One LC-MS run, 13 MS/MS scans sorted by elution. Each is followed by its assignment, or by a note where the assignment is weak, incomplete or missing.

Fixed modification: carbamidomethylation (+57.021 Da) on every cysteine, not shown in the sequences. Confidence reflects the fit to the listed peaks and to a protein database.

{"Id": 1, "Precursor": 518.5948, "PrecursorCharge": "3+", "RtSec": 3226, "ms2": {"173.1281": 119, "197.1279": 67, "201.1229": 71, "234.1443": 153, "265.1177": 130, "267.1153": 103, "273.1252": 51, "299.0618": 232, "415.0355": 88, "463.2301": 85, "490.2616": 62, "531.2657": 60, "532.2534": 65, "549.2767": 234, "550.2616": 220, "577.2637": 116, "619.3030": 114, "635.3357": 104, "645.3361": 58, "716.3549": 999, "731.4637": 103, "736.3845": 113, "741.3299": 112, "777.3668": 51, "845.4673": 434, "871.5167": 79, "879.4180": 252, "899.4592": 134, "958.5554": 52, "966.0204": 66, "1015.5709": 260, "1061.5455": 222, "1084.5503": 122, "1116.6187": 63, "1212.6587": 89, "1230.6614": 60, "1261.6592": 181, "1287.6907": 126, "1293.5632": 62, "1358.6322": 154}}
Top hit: YESLTDPSKLESGK
Probability: 0.60
Peak identities: 265.1177 (a2); 845.4673 (y8); 1061.5455 (y10); 1261.6592 (y12)

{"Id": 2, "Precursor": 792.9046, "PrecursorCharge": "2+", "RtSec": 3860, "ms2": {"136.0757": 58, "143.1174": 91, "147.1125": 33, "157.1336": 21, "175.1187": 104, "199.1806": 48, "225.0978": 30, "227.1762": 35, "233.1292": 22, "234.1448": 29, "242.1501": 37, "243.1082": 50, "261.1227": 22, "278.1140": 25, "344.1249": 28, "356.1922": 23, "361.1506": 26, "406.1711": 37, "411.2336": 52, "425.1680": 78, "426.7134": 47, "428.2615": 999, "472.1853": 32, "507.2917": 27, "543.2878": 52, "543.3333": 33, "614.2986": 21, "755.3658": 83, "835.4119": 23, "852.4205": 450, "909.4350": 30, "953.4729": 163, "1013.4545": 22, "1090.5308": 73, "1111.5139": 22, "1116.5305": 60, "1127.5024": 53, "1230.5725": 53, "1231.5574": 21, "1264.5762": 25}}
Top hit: LLQNYTPPDDPGVR
Probability: 0.99
Mods: none | From protein: AP-2 complex subunit alpha (g.30083, A0A1B6F6F6)
Peak identities: 136.0757 (Imm-Y); 175.1187 (y1); 199.1806 (a2); 227.1762 (b2); 242.1501 (internal LQ); 243.1082 (internal QN); 278.1140 (internal NY); 356.1922 (internal LQN); 406.1711 (internal QNY); 411.2336 (y4-NH3); 425.1680 (internal PPDD); 426.7134 (y8++); 428.2615 (y4); 543.2878 (y5); 755.3658 (y7); 852.4205 (y8); 953.4729 (y9); 1116.5305 (y10); 1230.5725 (y11)

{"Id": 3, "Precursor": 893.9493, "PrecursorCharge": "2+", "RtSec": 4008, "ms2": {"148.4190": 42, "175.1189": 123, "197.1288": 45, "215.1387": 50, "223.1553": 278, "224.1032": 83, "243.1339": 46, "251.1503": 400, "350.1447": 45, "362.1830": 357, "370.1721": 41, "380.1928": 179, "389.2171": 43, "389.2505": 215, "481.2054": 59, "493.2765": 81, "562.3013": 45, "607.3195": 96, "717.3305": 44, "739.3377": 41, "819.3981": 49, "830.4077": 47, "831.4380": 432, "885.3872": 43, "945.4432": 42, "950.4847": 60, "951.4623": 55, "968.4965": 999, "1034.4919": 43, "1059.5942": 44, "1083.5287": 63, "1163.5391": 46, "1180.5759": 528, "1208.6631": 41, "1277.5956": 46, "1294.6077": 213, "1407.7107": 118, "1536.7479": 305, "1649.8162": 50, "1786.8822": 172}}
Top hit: HLEINPDHPVMDTLR
Probability: 0.99
Mods: none | From protein: Heat shock protein 83 (g.26355, A0A1B6GXP7)
Peak identities: 175.1189 (y1); 197.1288 (internal PV); 215.1387 (internal TL); 223.1553 (a2); 243.1339 (internal LE); 251.1503 (b2); 350.1447 (internal PDH); 362.1830 (b3-H2O); 380.1928 (b3); 389.2505 (y3); 493.2765 (b4); 607.3195 (b5); 819.3981 (b7); 831.4380 (y7); 950.4847 (y8-H2O); 951.4623 (y8-NH3); 968.4965 (y8); 1083.5287 (y9); 1180.5759 (y10); 1277.5956 (y11-NH3); 1407.7107 (y12); 1536.7479 (y13); 1649.8162 (y14); 1786.8822 (p)

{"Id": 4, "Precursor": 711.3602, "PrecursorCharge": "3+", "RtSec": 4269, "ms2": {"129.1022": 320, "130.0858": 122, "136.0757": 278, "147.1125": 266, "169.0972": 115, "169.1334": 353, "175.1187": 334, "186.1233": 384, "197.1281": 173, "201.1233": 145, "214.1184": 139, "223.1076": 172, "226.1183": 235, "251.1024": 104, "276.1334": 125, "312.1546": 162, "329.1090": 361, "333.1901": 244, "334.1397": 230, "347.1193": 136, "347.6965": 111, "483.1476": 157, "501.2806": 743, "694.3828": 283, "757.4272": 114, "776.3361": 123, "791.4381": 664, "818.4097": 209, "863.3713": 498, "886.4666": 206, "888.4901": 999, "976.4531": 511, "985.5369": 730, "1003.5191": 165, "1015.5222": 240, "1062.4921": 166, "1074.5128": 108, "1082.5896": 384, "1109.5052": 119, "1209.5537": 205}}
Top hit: SYTVTEGSPQPPPPPPIPDR
Probability: 0.90
Mods: none
Peak identities: 136.0757 (Imm-Y); 175.1187 (y1); 223.1076 (a2); 251.1024 (b2); 334.1397 (b3-H2O); 347.6965 (y6++); 694.3828 (y6); 791.4381 (y7); 888.4901 (y8); 985.5369 (y9); 1082.5896 (y10)
Apparently also in the isolation window: DSGSVLSCDPAWK [z=2] - 147.1125 (y1); 333.1901 (y2); 347.1193 (b4); 501.2806 (y4); 776.3361 (y6); 863.3713 (y7); 976.4531 (y8)

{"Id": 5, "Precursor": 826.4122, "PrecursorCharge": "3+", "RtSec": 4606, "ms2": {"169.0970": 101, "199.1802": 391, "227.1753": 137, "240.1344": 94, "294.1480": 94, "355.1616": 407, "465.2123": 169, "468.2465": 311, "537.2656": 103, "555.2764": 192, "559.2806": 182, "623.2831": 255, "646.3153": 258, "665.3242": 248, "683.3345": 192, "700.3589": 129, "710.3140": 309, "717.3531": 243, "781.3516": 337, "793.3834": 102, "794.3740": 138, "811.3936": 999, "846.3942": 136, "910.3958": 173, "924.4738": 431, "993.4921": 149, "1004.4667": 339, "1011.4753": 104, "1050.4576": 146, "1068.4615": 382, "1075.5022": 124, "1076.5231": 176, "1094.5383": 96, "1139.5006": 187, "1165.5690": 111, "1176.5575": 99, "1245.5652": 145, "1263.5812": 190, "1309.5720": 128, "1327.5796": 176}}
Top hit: IIPAADLSQQISTAGTEASGTGNM(ox)K
Probability: 0.90
Mods: oxidation on M24 | From protein: Alpha-1,4 glucan phosphorylase (g.41784, A0A1B6GWD3)
Peak identities: 199.1802 (a2); 227.1753 (b2); 240.1344 (internal PAA); 294.1480 (y2); 355.1616 (internal PAAD); 465.2123 (y4); 468.2465 (internal PAADL); 555.2764 (internal PAADLS); 559.2806 (y6-CH4SO); 623.2831 (y6); 646.3153 (y7-CH4SO); 710.3140 (y7); 717.3531 (y8-CH4SO); 781.3516 (y8); 846.3942 (y9-CH4SO); 910.3958 (y9); 1004.4667 (y11-CH4SO); 1050.4576 (y11-H2O); 1068.4615 (y11); 1075.5022 (y12-CH4SO); 1139.5006 (y12); 1263.5812 (y14-CH4SO); 1309.5720 (y14-H2O); 1327.5796 (y14)

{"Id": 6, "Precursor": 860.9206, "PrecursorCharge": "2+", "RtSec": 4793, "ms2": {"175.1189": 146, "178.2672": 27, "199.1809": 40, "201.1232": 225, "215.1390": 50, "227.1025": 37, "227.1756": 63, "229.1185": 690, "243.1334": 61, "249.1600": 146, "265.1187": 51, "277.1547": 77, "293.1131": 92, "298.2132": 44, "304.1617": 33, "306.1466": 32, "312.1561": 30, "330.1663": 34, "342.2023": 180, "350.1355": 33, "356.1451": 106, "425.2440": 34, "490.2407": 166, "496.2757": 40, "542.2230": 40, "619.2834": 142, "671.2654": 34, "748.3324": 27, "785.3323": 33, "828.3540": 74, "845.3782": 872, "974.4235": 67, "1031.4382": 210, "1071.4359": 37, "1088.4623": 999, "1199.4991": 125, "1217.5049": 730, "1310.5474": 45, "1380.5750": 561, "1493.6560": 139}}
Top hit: ILALCMGNHELYMR
Probability: 0.60
Close rivals: ILAICMGNHELYMR (0.30)
Peak identities for the leading candidate: 175.1189 (y1); 199.1809 (a2); 227.1756 (b2); 298.2132 (b3); 1310.5474 (y10)
Apparently also in the isolation window: VELYEGGEPEEWER [z=2] - 229.1185 (b2); 304.1617 (y2); 342.2023 (b3); 490.2407 (y3); 619.2834 (y4); 845.3782 (y6); 974.4235 (y7); 1031.4382 (y8); 1088.4623 (y9); 1217.5049 (y10); 1380.5750 (y11); 1493.6560 (y12)

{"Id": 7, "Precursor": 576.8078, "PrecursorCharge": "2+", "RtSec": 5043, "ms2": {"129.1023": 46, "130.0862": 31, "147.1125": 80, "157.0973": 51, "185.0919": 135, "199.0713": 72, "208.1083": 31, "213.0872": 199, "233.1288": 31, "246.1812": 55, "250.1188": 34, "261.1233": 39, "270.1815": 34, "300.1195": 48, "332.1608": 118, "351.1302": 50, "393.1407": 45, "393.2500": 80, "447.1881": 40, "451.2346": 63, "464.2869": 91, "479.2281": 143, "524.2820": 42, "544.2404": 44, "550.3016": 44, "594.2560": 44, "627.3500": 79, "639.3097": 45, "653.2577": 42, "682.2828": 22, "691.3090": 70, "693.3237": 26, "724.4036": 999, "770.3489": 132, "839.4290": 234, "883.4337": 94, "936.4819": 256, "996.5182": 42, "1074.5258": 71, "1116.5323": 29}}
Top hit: GVLLMDTTFR
Probability: 0.90
Mods: none
Peak identities: 129.1023 (a2); 157.0973 (b2); 270.1815 (b3); 524.2820 (y4); 639.3097 (y5); 770.3489 (y6); 883.4337 (y7); 996.5182 (y8)

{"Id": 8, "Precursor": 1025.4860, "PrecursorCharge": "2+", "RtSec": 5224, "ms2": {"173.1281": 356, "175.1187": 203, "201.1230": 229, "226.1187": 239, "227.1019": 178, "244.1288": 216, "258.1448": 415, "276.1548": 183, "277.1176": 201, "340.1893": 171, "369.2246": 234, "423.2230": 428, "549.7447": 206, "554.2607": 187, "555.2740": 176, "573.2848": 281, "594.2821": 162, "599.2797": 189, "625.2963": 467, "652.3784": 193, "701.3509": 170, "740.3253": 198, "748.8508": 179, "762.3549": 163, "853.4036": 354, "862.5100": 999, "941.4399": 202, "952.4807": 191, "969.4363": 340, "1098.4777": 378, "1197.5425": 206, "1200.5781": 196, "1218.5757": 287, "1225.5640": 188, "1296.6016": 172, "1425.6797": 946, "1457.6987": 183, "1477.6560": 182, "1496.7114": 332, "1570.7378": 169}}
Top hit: SLDKEQMHEVLDAMFEK
Probability: 0.99
Mods: none | From protein: cAMP-dependent protein kinase type II regulatory subunit (g.43130, A0A1B6ENV6)
Peak identities: 173.1281 (a2); 201.1230 (b2); 244.1288 (internal DK); 258.1448 (y2-H2O); 276.1548 (y2); 277.1176 (internal FE); 423.2230 (y3); 549.7447 (b9++); 554.2607 (y4); 555.2740 (b5-H2O); 573.2848 (b5); 599.2797 (b10++); 625.2963 (y5); 701.3509 (b6); 740.3253 (y6); 748.8508 (b13++); 853.4036 (y7); 941.4399 (a8); 952.4807 (y8); 969.4363 (b8); 1098.4777 (b9); 1197.5425 (b10); 1200.5781 (y10-H2O); 1218.5757 (y10); 1425.6797 (b12); 1477.6560 (y12); 1496.7114 (b13)

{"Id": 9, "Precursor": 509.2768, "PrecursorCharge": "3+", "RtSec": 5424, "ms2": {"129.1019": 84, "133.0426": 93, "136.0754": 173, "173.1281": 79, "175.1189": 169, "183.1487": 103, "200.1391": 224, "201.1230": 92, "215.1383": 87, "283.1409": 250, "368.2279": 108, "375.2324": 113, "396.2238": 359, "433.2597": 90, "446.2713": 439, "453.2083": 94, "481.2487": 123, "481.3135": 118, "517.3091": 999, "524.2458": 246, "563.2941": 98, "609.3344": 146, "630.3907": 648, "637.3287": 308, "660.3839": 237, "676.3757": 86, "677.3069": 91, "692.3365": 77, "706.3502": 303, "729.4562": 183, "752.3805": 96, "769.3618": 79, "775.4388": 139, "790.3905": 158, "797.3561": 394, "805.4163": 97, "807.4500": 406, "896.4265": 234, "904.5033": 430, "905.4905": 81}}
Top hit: SLHDALCVLAATVR
Probability: 0.99
Mods: only the fixed ones | From protein: T-complex protein 1 subunit beta (g.11956, A0A1B6GB87)
Peak identities: 133.0426 (Imm-C(cam)); 173.1281 (a2); 175.1189 (y1); 201.1230 (b2); 375.2324 (y3); 446.2713 (y4); 453.2083 (b4); 517.3091 (y5); 524.2458 (b5); 609.3344 (a6); 630.3907 (y6); 637.3287 (b6); 729.4562 (y7); 769.3618 (a7); 797.3561 (b7); 896.4265 (b8)

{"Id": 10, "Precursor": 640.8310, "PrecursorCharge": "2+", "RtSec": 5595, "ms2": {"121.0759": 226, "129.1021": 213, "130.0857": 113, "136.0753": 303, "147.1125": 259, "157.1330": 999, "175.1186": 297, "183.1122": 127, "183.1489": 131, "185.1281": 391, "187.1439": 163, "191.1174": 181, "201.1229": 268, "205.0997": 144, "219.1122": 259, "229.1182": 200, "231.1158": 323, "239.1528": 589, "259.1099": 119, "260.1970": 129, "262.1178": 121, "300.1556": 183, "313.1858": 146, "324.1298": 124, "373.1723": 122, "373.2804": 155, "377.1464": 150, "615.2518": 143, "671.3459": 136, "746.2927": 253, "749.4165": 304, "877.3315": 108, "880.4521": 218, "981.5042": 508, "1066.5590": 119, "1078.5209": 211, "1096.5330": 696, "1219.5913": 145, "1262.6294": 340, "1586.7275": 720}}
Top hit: ALDTMNFDLLK
Probability: 0.99
Mods: none | From protein: RRM domain-containing protein (g.19686, A0A1B6EQV5)
Peak identities: 129.1021 (y1-H2O); 130.0857 (y1-NH3); 147.1125 (y1); 157.1330 (a2); 185.1281 (b2); 201.1229 (internal LD-CO); 229.1182 (internal LD); 260.1970 (y2); 262.1178 (internal NF); 300.1556 (b3); 373.2804 (y3); 377.1464 (internal NFD); 749.4165 (y6); 880.4521 (y7); 981.5042 (y8); 1078.5209 (y9-H2O); 1096.5330 (y9)

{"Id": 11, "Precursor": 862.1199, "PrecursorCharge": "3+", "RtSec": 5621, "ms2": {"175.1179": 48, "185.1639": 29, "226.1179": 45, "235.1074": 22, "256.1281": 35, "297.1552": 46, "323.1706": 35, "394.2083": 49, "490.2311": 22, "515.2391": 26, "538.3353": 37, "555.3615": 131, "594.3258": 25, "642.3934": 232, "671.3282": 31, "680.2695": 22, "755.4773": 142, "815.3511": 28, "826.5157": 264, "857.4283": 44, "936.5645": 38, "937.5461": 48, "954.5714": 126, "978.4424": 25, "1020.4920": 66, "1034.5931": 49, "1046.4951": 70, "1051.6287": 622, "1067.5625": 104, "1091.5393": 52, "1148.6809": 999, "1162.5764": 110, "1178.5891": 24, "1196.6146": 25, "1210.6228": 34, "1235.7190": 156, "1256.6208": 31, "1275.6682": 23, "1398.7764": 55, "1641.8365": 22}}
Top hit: LPDHVSLEEAALLEPLSVGVHACK
Probability: 0.90
Mods: only the fixed ones | From protein: Sorbitol dehydrogenase (g.20184, A0A1B6FHW6)
Peak identities: 515.2391 (y4); 671.3282 (y6); 857.4283 (y8); 1020.4920 (b9); 1067.5625 (y10); 1091.5393 (b10); 1162.5764 (b11); 1178.5891 (y11-H2O); 1196.6146 (y11); 1210.6228 (b23-H2O++); 1275.6682 (b12)

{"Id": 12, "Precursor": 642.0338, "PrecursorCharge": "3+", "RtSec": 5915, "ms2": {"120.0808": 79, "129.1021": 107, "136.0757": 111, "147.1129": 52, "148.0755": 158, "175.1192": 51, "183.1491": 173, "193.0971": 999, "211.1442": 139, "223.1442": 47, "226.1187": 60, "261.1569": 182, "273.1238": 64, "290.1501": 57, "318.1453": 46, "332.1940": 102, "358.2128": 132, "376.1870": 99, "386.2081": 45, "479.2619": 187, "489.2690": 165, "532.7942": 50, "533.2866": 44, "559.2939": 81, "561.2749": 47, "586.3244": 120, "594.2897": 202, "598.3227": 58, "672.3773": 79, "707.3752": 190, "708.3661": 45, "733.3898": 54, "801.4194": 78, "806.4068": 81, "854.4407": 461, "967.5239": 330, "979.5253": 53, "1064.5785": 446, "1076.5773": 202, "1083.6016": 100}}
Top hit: ISSVQTIIPALELANAQR
Probability: 0.60
Peak identities: 175.1192 (y1); 532.7942 (y10-H2O++); 533.2866 (y10-NH3++); 559.2939 (y5); 598.3227 (b6-H2O); 672.3773 (y6); 801.4194 (y7); 967.5239 (y9-H2O); 1064.5785 (y10-H2O)

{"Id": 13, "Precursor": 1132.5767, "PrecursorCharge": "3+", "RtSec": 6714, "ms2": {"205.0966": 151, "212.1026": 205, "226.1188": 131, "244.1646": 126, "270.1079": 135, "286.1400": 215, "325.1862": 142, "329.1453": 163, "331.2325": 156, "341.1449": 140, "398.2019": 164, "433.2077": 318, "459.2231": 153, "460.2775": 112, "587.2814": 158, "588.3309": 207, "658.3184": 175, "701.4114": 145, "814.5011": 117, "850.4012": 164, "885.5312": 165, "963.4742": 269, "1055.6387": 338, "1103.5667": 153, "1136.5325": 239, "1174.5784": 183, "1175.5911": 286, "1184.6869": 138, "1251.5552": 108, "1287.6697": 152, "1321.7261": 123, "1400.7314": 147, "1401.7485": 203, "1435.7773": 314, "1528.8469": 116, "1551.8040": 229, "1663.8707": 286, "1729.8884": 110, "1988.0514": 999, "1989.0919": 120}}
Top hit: FGLDATAVGDEGGFAPNILDNHEGLALIQEAIK
Probability: 0.90
Mods: none | From protein: Enolase (g.32430, A0A1B6FWI2)
Peak identities: 205.0966 (b2); 212.1026 (internal PN); 286.1400 (internal GLD); 325.1862 (internal PNI); 329.1453 (internal QEA); 331.2325 (y3); 433.2077 (b4); 460.2775 (y4); 587.2814 (b6-H2O); 588.3309 (y5); 658.3184 (b7-H2O); 701.4114 (y6); 814.5011 (y7); 885.5312 (y8); 1055.6387 (y10); 1184.6869 (y11); 1321.7261 (y12); 1435.7773 (y13); 1663.8707 (y15); 1988.0514 (y18)

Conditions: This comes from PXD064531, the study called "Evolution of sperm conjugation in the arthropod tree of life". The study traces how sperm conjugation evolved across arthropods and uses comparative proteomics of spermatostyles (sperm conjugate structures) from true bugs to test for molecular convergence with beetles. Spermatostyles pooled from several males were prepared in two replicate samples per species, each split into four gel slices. Recorded for this sample: organism: Cuerna striata; material: spermatostyles (pooled from several males); extract: SDS-PAGE gel slice, in-gel tryptic digest; fraction: gel slice 2. Digested with trypsin. Tandem mass spectra were obtained on Orbitrap Fusion Lumos.